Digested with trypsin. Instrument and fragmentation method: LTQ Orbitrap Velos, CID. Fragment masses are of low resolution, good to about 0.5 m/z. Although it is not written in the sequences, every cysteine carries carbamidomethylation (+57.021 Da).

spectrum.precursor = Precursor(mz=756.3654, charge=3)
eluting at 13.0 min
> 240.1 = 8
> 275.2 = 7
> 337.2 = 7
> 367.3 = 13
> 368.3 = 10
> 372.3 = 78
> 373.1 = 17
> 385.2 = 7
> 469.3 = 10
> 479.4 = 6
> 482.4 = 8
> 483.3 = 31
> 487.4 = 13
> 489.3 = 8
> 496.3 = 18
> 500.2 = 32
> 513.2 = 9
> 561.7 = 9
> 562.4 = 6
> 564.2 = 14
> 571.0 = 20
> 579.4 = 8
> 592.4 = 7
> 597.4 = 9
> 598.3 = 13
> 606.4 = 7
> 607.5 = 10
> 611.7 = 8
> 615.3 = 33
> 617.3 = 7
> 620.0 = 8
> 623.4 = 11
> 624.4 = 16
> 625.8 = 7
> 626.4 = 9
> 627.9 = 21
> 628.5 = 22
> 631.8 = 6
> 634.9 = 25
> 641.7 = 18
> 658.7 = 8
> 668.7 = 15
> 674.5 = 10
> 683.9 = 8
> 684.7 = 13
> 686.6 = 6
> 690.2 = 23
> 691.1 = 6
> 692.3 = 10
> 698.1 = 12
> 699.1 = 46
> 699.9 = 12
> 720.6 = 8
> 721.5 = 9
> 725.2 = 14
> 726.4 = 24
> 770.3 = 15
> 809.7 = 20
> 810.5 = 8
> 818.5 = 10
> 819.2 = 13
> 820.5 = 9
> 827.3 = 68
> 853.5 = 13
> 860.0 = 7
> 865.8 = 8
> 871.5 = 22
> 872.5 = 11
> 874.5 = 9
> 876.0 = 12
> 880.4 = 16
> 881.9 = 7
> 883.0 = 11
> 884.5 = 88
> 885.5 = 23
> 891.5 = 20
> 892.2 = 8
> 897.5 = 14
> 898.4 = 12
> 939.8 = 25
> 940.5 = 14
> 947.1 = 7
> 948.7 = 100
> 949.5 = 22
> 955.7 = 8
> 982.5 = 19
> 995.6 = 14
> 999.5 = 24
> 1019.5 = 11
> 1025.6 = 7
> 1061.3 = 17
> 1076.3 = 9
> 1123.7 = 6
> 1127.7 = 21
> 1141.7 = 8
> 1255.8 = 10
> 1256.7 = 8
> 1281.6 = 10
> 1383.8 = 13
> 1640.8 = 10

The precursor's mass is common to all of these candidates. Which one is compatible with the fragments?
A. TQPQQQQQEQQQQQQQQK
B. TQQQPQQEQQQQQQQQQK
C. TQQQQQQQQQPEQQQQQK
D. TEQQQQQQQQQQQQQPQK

Option D. b and y ions matched in the spectrum: 2 for A, 4 for B, 9 for C and 17 for D.

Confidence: almost certain
Ions assigned: b15++ at 948.7, y7 at 884.5, y3 at 372.3, y13++ at 827.3, y11++ at 699.1, b5 at 615.3, y4 at 500.2, y4-NH3 at 483.3, y10++ at 634.9, b8 at 999.5, b6-NH3 at 726.4, y7 isotope at 885.5, b7 at 871.5, b10++ or y5 at 628.5, b9 at 1127.7, y9++ at 571.0, b8-NH3 at 982.5, y3 isotope at 373.1, b17++ at 1061.3, b7-H2O at 853.5, b4 at 487.4, b5-NH3 at 598.3, b11 at 1383.8, b7 isotope at 872.5, b4-H2O at 469.3, b11++ at 692.3, b5-H2O at 597.4, b13++ at 820.5, y4-H2O at 482.4, y2 at 275.2, y14-H2O++ at 881.9, y9-NH3 at 1123.7